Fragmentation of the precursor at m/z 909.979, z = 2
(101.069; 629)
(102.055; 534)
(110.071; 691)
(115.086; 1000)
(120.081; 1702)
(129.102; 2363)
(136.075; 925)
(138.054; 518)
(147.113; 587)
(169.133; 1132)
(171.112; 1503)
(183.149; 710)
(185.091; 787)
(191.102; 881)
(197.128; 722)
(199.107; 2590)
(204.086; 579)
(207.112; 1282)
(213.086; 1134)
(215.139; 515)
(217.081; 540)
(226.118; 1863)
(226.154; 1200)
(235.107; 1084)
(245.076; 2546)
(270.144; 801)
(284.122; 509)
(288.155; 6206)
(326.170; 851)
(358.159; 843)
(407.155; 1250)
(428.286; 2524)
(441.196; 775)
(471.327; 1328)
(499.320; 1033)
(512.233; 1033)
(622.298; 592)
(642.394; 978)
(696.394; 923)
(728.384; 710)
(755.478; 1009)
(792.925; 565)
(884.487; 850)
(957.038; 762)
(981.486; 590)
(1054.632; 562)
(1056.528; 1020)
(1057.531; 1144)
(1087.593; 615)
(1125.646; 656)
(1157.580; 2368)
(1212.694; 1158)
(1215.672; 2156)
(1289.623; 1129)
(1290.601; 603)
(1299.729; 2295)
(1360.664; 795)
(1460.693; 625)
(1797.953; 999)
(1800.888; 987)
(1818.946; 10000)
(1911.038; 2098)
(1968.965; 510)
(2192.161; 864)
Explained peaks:
  147.113 y1+ +K
  471.327 y4+ +PKV
  642.394 y6+ +GN
  755.478 y7+ +L
  1054.632 y10+ +DAI
  1125.646 y11+ +A
  1212.694 y12+ +S
  1299.729 y13+ +S
  792.925 y16++ +GDL
  235.107 b2+ +SF
  407.155 b4+ +GD
  129.102 y1-H2O+
  207.112 a2+
  1818.946 precursor+
  120.081 F immonium
Potential peptides:
1. SFGDLSSADAILGNPKVK: near certain, 99%
Modifications: none; Chemical formula: C80H131N21O27; Share of listed intensity explained: 32%; Bond coverage: 10 of 17; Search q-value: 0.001; Protein: Hemoglobin fetal subunit beta (P02081); Taxon: Bos taurus; Observed mass: 1817.943 Da; Residues whose order the peaks leave open: S1-F2, G3-D4, D9-I11, G13-N14, P15-V17

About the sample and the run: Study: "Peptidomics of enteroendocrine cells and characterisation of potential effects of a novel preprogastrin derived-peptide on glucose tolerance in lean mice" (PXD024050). Sample species: Mus musculus. There was no protease digestion in this experiment. Data were collected on Q Exactive.